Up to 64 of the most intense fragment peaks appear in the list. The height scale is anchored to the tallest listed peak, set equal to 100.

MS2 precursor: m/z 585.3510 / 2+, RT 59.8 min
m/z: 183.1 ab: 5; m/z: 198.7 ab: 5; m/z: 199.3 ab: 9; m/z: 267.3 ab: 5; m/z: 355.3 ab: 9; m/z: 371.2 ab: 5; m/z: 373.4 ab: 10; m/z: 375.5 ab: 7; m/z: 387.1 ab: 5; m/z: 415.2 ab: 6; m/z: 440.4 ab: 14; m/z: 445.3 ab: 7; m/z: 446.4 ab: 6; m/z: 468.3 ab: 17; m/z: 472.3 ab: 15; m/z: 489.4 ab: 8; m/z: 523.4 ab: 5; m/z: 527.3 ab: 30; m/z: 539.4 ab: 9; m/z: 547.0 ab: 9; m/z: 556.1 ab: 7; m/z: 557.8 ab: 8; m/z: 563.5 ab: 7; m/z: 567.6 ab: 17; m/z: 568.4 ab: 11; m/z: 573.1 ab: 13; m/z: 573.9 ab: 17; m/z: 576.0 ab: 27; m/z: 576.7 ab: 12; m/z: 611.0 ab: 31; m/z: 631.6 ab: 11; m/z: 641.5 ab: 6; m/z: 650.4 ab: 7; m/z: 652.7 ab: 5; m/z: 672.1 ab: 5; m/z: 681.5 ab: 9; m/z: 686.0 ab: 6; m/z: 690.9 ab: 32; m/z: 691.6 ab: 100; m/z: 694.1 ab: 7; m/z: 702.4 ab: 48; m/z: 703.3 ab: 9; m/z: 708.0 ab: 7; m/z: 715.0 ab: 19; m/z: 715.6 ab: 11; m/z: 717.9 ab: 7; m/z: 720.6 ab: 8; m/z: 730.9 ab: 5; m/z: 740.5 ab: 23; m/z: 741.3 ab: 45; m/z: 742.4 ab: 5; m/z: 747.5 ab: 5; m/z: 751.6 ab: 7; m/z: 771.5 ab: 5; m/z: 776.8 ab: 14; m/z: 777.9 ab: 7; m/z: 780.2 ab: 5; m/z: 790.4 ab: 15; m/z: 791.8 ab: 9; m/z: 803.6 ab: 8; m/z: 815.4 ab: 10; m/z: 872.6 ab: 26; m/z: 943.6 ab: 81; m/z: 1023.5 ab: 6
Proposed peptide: LIAGIANAAIDK
Est. probability: 0.99
Modified residues: none
Chemical formula: C52H92N14O16
Theoretical neutral mass: 1168.6816 Da
Mass error: +5.0 ppm
Matched intensity: 31%
Bonds covered: 6 of 11
Protein's organism: Rhizobium leguminosarum
Annotation:
m/z: 183.1 ab: 5 id: ?; m/z: 198.7 ab: 5 id: ?; m/z: 199.3 ab: 9 id: a2; m/z: 267.3 ab: 5 id: ?; m/z: 355.3 ab: 9 id: b4; m/z: 371.2 ab: 5 id: ?; m/z: 373.4 ab: 10 id: ?; m/z: 375.5 ab: 7 id: ?; m/z: 387.1 ab: 5 id: ?; m/z: 415.2 ab: 6 id: ?; m/z: 440.4 ab: 14 id: a5; m/z: 445.3 ab: 7 id: ?; m/z: 446.4 ab: 6 id: ?; m/z: 468.3 ab: 17 id: b5; m/z: 472.3 ab: 15 id: y10(2+); m/z: 489.4 ab: 8 id: ?; m/z: 523.4 ab: 5 id: ?; m/z: 527.3 ab: 30 id: ?; m/z: 539.4 ab: 9 id: b6; m/z: 547.0 ab: 9 id: ?; m/z: 556.1 ab: 7 id: ?; m/z: 557.8 ab: 8 id: ?; m/z: 563.5 ab: 7 id: ?; m/z: 567.6 ab: 17 id: ?; m/z: 568.4 ab: 11 id: ?; m/z: 573.1 ab: 13 id: ?; m/z: 573.9 ab: 17 id: ?; m/z: 576.0 ab: 27 id: ?; m/z: 576.7 ab: 12 id: prec-18(2+); m/z: 611.0 ab: 31 id: ?; m/z: 631.6 ab: 11 id: y6; m/z: 641.5 ab: 6 id: ?; m/z: 650.4 ab: 7 id: ?; m/z: 652.7 ab: 5 id: ?; m/z: 672.1 ab: 5 id: ?; m/z: 681.5 ab: 9 id: ?; m/z: 686.0 ab: 6 id: ?; m/z: 690.9 ab: 32 id: ?; m/z: 691.6 ab: 100 id: ?; m/z: 694.1 ab: 7 id: ?; m/z: 702.4 ab: 48 id: y7; m/z: 703.3 ab: 9 id: y7 13C; m/z: 708.0 ab: 7 id: ?; m/z: 715.0 ab: 19 id: ?; m/z: 715.6 ab: 11 id: ?; m/z: 717.9 ab: 7 id: ?; m/z: 720.6 ab: 8 id: ?; m/z: 730.9 ab: 5 id: ?; m/z: 740.5 ab: 23 id: ?; m/z: 741.3 ab: 45 id: ?; m/z: 742.4 ab: 5 id: ?; m/z: 747.5 ab: 5 id: ?; m/z: 751.6 ab: 7 id: ?; m/z: 771.5 ab: 5 id: ?; m/z: 776.8 ab: 14 id: ?; m/z: 777.9 ab: 7 id: ?; m/z: 780.2 ab: 5 id: ?; m/z: 790.4 ab: 15 id: ?; m/z: 791.8 ab: 9 id: ?; m/z: 803.6 ab: 8 id: ?; m/z: 815.4 ab: 10 id: y8; m/z: 872.6 ab: 26 id: y9; m/z: 943.6 ab: 81 id: y10; m/z: 1023.5 ab: 6 id: b11

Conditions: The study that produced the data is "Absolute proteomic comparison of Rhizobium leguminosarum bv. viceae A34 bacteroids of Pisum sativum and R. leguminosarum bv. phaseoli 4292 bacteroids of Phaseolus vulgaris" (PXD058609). Sample details: material: root nodule bacteroids. The enzyme used for digestion was trypsin. Precursors were fragmented using CID; instrument: LTQ Orbitrap. Fragment tolerance: 0.5 m/z.